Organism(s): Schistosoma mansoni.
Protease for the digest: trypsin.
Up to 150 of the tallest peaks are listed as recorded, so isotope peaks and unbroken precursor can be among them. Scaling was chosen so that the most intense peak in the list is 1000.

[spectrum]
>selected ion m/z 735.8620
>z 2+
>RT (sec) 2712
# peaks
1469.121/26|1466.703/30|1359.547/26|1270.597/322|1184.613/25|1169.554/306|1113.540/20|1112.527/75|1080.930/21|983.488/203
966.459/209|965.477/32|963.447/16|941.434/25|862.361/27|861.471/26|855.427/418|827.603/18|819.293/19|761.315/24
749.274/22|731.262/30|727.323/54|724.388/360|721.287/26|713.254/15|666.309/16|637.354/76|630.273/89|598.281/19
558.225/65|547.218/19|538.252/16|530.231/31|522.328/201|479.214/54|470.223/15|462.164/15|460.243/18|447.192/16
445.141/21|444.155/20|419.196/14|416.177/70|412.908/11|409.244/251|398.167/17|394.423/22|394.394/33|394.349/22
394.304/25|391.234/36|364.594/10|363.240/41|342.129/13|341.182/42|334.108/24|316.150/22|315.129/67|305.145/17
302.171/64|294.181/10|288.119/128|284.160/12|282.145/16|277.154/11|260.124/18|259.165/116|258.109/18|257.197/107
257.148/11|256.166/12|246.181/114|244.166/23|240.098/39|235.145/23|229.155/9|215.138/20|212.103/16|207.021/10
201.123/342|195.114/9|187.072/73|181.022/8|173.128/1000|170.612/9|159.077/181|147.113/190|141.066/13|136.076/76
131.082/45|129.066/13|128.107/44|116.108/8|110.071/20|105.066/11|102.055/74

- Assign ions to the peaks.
  102.055	imm E
131.082	TG-CO internal
136.076	imm Y
141.066	TG-H2O internal
147.113	y1+
159.077	TG internal
173.128	a2+
187.072	GE internal
201.123	b2+
215.138	IT internal
229.155	y2-NH3+
240.098	EQ-H2O internal
246.181	y2+
258.109	EQ internal
277.154	IY internal
284.160	b3-H2O+
288.119	TGE internal
302.171	b3+
315.129	GEQ internal
316.150	SDI internal
334.108	MSD internal
341.182	b4-H2O+
391.234	y3-H2O+
409.244	y3+
416.177	TGEQ internal
447.192	MSDI internal
462.164	QMSD internal
470.223	b5-H2O+
479.214	SDIY internal
522.328	y4+
598.281	b6-H2O+
637.354	y5+
724.388	y6+
855.427	y7+
965.477	y8-H2O+
966.459	y8-NH3+
983.488	y8+
1112.527	y9+
1113.540	y9+ M+1
1169.554	y10+
1270.597	y11+

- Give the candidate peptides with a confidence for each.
  SITGEQMSDIYVK - 0.99

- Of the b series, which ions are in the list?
  b2 and b3.